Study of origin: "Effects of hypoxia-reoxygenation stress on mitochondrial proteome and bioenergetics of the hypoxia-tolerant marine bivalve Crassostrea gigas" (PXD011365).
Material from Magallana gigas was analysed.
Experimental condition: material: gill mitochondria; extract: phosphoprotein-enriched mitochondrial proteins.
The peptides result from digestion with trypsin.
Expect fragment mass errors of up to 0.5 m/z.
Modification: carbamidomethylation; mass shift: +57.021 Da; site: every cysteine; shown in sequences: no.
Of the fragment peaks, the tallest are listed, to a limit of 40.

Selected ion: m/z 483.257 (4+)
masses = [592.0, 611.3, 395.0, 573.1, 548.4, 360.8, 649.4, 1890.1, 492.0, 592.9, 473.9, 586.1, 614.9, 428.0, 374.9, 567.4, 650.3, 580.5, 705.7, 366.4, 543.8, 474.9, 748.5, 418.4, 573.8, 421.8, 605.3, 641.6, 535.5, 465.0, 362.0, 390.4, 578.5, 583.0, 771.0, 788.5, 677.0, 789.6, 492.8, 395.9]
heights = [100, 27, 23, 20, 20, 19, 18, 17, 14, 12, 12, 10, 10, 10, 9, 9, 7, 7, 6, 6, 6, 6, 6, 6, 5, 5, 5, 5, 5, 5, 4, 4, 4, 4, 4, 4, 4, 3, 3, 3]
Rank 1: VNIHGGAVSIGHPIGMSGAR
Posterior probability: 99%
Alternatives: none
Elemental formula: C82H136N28O24S
Source protein: acetyl-CoA C-acetyltransferase (CGI_10008443, K1QD23)
Location: 369-388
Taxon: Magallana gigas
Neutral mass: 1928.999 Da
Identified fragments: 374.9 [b8++]; 390.4 [y4]; 395.0 [y8++ or y12+++]; 418.4 [b9++]; 428.0 [y13+++]; 492.0 [y10++]; 535.5 [y17+++]; 548.4 [y11++]; 567.4 [y18-H2O+++ or y18-NH3+++]; 573.1 [y18+++]; 583.0 [y12-H2O++]; 586.1 [b19+++]; 592.0 [y12++]; 611.3 [y19+++ or b13-H2O++]; 641.6 [y13++]; 649.4 [b7]; 650.3 [b7 iso1]; 748.5 [b8]; 771.0 [b16++]; 788.5 [y8]